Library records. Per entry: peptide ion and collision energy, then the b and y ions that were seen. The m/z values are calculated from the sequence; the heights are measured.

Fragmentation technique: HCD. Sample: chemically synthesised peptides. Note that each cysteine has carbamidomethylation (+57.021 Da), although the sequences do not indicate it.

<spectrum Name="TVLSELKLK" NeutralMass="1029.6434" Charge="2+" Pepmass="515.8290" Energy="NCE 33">
<mz_values>147.113 201.123 260.197 314.207 388.292 415.771 465.305 501.376 630.419 717.451 830.535</mz_values>
<intensity_values>73 902 73 49 146 171 24 146 122 561 1000</intensity_values>
<assignment>"y1" "b2" "y2" "b3" "y3" "y7(2+)" "y8(2+)" "y4" "y5" "y6" "y7"</assignment>
</spectrum>

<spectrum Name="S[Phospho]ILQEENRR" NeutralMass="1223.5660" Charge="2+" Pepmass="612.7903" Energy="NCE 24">
<mz_values>175.119 352.178 394.174 416.207 445.263 472.749 529.291 574.306 651.275 703.348 1050.462</mz_values>
<intensity_values>90 70 50 270 100 780 1000 80 40 40 40</intensity_values>
<assignment>"y1" "y5(2+)" "b3" "y6(2+)" "y3" "y7(2+)" "y8(2+)" "y4" "b5" "y5" "b8"</assignment>
</spectrum>

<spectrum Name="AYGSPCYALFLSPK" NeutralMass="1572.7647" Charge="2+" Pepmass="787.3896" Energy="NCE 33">
<mz_values>147.113 235.108 244.166 292.129 331.198 379.161 444.282 549.786 591.350 598.313 636.245 641.829 704.434 775.471 938.535 1098.565 1195.618 1282.650 1339.672</mz_values>
<intensity_values>100 800 560 420 410 110 110 20 270 1000 30 50 160 220 400 320 880 80 300</intensity_values>
<assignment>"y1" "b2" "y2" "b3" "y3" "b4" "y4" "y9(2+)" "y5" "y10(2+)" "b6" "y11(2+)" "y6" "y7" "y8" "y9" "y10" "y11" "y12"</assignment>
</spectrum>

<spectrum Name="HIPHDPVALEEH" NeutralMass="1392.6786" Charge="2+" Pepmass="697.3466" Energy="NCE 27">
<mz_values>156.077 251.150 285.119 414.162 523.749 527.246 555.291 572.275 598.283 600.289 619.812 628.817 697.342 794.404 909.431 1046.490 1109.574 1143.543 1238.616</mz_values>
<intensity_values>150 740 50 30 50 20 10 310 30 30 10 40 1000 200 70 20 30 870 40</intensity_values>
<assignment>"y1" "b2" "y2" "y3" "y9(2+)" "y4" "b10(2+)" "y10(2+)" "y5" "b5" "b11(2+)" "y11(2+)" "b6" "y7" "y8" "y9" "b10" "y10" "b11"</assignment>
</spectrum>